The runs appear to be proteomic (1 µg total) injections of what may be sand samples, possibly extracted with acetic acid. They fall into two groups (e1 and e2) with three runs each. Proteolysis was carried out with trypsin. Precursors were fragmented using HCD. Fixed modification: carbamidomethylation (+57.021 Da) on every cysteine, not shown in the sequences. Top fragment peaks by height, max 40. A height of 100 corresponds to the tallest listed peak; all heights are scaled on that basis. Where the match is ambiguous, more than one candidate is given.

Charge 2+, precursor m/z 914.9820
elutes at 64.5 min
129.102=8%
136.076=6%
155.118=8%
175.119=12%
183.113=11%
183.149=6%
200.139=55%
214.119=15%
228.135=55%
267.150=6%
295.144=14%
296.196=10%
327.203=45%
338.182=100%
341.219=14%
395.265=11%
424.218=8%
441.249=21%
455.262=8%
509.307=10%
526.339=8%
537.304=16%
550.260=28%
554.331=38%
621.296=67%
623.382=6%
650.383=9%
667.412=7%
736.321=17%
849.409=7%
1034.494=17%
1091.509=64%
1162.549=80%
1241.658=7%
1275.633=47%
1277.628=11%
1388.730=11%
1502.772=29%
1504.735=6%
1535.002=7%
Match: NLVNLIAGGQIDAPDYR
Confidence: 0.99
Alternative assignments: none found
Modifications: none
Formula: C80H129N23O26
Monoisotopic mass: 1827.9479 Da
Precursor mass error: +0.8 ppm
Explained intensity: 86%
Bonds covered: 13 of 16
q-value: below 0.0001
Neutral mass: 1827.949 Da
Residues whose order the peaks leave open: N1-L2, G9-Q10, P14-D15
Peak identities: 338.182 is y2+, 1162.549 is y11+, 621.296 is y5+, 1091.509 is y10+, 228.135 is b2+, 200.139 is a2+, 1275.633 is y12+, 327.203 is b3+, 554.331 is b5+, 1502.772 is y14+, 550.260 is y4+, 441.249 is b4+, 736.321 is y6+, 1034.494 is y9+, 537.304 is b5-NH3+, 214.119 is internal-VN, 341.219 is internal-NLI, 175.119 is y1+, 1388.730 is y13+, 650.383 is b6-NH3+, 424.218 is b4-NH3+, 526.339 is a5+, 667.412 is b6+, 849.409 is y7+, 136.076 is immonium Y